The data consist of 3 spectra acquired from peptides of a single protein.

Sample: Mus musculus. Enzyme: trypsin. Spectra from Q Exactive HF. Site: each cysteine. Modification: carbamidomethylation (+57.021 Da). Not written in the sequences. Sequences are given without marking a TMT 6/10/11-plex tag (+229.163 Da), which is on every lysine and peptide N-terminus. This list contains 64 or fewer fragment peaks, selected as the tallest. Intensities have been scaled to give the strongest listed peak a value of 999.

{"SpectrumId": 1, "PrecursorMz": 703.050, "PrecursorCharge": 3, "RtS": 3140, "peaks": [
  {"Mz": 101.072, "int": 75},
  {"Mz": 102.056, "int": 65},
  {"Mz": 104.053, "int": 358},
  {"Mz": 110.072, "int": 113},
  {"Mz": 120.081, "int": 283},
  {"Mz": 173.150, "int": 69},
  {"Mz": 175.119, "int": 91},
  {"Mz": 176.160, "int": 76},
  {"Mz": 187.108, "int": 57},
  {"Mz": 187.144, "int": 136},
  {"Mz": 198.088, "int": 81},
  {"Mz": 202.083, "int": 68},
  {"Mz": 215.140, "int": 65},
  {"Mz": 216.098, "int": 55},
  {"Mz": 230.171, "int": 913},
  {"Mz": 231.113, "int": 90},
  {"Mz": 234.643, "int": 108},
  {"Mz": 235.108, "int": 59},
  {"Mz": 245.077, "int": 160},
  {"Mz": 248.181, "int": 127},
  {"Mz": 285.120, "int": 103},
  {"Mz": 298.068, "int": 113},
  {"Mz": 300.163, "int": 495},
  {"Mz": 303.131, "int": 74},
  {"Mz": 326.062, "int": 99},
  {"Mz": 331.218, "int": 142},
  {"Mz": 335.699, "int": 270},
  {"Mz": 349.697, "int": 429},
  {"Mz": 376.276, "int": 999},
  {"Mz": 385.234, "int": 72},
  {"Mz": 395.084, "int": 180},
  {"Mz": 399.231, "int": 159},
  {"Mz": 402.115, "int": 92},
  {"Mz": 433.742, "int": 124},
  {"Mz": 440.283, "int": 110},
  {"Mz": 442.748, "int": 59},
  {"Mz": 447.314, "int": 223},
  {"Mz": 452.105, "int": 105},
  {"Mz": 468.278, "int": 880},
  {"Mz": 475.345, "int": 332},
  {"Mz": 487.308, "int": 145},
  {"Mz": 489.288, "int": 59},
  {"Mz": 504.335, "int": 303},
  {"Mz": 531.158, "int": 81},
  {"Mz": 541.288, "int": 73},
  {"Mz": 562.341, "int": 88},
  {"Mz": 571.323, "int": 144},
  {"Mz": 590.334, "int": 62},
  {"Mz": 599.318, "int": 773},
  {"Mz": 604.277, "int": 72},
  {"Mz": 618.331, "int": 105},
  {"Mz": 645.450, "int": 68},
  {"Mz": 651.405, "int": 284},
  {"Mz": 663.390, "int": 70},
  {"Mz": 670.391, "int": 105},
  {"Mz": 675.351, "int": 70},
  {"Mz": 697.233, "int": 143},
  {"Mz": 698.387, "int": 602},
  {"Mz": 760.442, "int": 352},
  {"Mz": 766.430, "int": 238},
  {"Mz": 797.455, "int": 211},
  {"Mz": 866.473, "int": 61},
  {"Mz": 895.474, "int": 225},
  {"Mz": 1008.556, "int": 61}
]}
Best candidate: THMVVSNTLEDFQK (almost certain, 99%)
Interpreted peaks:
  101.072 imm Q
  102.056 imm E
  104.053 imm M
  110.072 imm H
  120.081 imm F
  187.108 int. VS
  187.144 int. TL-CO
  198.088 int. NT-H2O
  202.083 int. SN
  215.140 int. TL
  216.098 int. NT
  230.171 tag ion
  234.643 b2++
  245.077 int. ED
  285.120 int. SNT-H2O
  300.163 b3++
  303.131 int. SNT
  331.218 b1+
  349.697 b4++
  376.276 y1+
  399.231 b5++
  433.742 b6-H2O++
  440.283 a2+
  442.748 b6++
  468.278 b2+
  487.308 y2-NH3+
  504.335 y2+
  541.288 b8-H2O++
  571.323 a3+
  599.318 b3+
  651.405 y3+
  670.391 a4+
  698.387 b4+
  766.430 y4+
  797.455 b5+
  866.473 b6-H2O+
  895.474 y5+
  1008.556 y6+

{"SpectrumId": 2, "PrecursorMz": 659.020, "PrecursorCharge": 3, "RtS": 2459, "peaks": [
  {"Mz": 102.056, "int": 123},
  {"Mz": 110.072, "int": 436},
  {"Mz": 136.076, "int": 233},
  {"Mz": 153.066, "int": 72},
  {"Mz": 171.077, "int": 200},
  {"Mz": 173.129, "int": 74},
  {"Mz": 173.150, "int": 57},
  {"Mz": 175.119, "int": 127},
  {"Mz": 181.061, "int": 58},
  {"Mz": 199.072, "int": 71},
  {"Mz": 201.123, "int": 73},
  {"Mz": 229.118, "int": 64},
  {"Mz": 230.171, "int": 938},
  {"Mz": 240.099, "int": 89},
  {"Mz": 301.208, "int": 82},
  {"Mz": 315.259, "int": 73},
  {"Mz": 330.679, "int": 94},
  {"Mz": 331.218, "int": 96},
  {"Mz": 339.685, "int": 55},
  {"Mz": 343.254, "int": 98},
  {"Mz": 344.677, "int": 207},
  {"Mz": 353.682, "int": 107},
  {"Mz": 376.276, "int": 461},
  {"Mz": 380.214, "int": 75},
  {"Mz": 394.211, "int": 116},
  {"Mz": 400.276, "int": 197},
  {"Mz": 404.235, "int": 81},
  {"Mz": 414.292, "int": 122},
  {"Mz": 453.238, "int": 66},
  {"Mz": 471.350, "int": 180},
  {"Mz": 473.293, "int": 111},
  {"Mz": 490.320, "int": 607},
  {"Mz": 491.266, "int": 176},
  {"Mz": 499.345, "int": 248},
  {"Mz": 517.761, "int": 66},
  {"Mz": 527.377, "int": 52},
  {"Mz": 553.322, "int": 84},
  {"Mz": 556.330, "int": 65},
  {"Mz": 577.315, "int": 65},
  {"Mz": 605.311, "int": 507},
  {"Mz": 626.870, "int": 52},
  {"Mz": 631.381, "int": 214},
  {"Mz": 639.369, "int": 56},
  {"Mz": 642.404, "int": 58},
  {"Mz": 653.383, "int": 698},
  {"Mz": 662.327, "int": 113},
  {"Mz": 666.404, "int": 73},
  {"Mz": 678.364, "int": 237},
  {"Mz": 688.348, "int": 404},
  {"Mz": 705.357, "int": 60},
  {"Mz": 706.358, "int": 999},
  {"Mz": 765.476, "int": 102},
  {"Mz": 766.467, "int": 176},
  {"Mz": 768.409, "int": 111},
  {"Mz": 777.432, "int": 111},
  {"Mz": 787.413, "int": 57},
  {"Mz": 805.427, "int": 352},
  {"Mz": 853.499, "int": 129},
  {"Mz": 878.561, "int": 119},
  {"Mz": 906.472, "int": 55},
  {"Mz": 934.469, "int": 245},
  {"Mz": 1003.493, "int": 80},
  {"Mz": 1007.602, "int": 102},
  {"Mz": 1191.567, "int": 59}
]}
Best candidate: SSSNTVESTSLYNK (almost certain, 99%)
Interpreted peaks:
  102.056 imm E
  136.076 imm Y
  173.129 int. TV-CO
  201.123 int. TV
  229.118 int. VE
  230.171 tag ion
  376.276 y1+
  404.235 b2+
  473.293 y2-NH3+
  490.320 y2+
  491.266 b3+
  577.315 a4+
  605.311 b4+
  653.383 y3+
  678.364 a5+
  688.348 b5-H2O+
  706.358 b5+
  766.467 y4+
  777.432 a6+
  787.413 b6-H2O+
  805.427 b6+
  853.499 y5+
  906.472 a7+
  934.469 b7+
  1003.493 b8-H2O+
  1191.567 b10-H2O+
Looks chimeric with: TPGAM(+15.99)EHELVLHQLR (3+), giving y1+ 175.119, y4+ 553.322, b4+ 556.330, y5+ 666.404, y6+ 765.476, y7+ 878.561, y8+ 1007.602

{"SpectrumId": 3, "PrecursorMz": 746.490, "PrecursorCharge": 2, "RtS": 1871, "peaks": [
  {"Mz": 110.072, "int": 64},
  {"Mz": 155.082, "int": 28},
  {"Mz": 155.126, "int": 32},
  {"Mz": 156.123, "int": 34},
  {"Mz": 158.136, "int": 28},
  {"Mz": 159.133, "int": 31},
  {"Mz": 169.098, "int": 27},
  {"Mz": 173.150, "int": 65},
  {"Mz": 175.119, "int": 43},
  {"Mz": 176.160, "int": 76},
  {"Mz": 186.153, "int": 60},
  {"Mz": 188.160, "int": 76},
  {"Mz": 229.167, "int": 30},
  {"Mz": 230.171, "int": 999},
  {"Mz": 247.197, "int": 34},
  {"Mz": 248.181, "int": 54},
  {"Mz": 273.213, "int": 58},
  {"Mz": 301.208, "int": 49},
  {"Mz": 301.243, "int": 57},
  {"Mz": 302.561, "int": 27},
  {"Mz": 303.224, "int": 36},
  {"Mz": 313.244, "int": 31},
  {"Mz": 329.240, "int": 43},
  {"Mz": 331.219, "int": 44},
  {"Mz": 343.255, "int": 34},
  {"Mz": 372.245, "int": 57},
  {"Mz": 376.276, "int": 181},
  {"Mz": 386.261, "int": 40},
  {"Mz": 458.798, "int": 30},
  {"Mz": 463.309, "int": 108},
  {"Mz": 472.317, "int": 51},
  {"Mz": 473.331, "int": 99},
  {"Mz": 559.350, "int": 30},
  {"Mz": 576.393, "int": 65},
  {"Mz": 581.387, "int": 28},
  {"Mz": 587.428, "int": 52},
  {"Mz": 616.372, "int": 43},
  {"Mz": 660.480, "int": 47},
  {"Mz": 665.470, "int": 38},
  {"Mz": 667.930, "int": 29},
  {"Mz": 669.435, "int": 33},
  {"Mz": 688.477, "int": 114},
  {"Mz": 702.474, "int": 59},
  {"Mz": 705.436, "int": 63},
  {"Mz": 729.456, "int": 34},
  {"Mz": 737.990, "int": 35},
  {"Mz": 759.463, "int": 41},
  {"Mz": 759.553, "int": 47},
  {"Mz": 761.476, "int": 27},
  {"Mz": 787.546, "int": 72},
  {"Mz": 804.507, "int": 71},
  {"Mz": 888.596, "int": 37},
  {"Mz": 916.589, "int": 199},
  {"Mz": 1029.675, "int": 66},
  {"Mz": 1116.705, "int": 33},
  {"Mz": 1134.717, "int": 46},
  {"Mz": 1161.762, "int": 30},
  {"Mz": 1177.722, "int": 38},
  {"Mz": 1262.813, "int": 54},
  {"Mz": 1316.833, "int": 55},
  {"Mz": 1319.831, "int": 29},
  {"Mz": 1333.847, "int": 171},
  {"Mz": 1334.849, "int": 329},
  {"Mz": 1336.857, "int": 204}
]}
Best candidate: TKVEISK (almost certain, 99%)
Interpreted peaks:
  230.171 tag ion
  303.224 a1+
  331.219 b1+
  376.276 y1+
  458.798 b4++
  463.309 y2+
  576.393 y3+
  581.387 y6++
  660.480 a2+
  688.477 b2+
  705.436 y4+
  759.553 a3+
  787.546 b3+
  804.507 y5+
  888.596 a4+
  916.589 b4+
  1029.675 b5+
  1116.705 b6+
  1161.762 y6+

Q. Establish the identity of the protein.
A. Bifunctional glutamate/proline--tRNA ligase (Eprs1, Q8CGC7).